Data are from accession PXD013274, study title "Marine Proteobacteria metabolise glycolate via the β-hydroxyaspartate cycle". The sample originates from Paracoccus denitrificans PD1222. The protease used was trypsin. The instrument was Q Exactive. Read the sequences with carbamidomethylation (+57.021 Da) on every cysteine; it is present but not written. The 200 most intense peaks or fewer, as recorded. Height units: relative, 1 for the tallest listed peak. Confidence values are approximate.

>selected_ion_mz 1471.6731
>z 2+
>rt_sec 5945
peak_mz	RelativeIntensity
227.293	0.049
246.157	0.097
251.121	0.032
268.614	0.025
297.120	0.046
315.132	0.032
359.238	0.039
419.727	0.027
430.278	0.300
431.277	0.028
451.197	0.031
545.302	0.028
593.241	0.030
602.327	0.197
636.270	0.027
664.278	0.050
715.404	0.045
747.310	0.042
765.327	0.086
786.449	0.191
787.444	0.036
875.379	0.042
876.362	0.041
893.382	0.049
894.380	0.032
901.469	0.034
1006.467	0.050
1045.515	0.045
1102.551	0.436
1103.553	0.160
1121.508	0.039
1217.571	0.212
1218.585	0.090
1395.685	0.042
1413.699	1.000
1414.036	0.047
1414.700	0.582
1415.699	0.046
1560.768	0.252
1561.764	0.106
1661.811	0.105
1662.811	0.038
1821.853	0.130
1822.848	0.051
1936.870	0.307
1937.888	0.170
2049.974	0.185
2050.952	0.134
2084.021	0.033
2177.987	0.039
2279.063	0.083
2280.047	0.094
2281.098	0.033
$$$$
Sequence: MFEGQATQIDCTFPVDGGSDALGDALAR
How sure: almost certain, 99%
PTMs: only the fixed ones
Mass error: +3.2 ppm
Cleavages seen: 20 of 27
Measured neutral mass: 2941.332 Da
Order not fixed by the main ion series: M1-Q5, P14-V15, G18-S19, A27-R28
What each peak is:
246.16	y2
251.12	a2
297.12	internal-EGQ-H2O
315.13	internal-EGQ
359.24	y3
430.28	y4
431.28	y4 isotope
545.30	y5
593.24	b5
602.33	y6
664.28	b6
715.40	y7
747.31	b7-H2O
765.33	b7
786.45	y8
875.38	b8-H2O
876.36	b8-NH3
893.38	b8
894.38	b8 isotope
901.47	y9
1006.47	b9
1045.52	y11
1102.55	y12
1103.55	y12 isotope
1121.51	b10
1217.57	y13
1218.59	y13 isotope
1395.69	y15-H2O
1413.70	y15
1414.70	y15 isotope
1415.70	y15 2nd isotope
1560.77	y16
1561.76	y16 isotope
1661.81	y17
1662.81	y17 isotope
1821.85	y18
1822.85	y18 isotope
1936.87	y19
1937.89	y19 isotope
2049.97	y20
2177.99	y21
2279.06	y22
2280.05	y22 isotope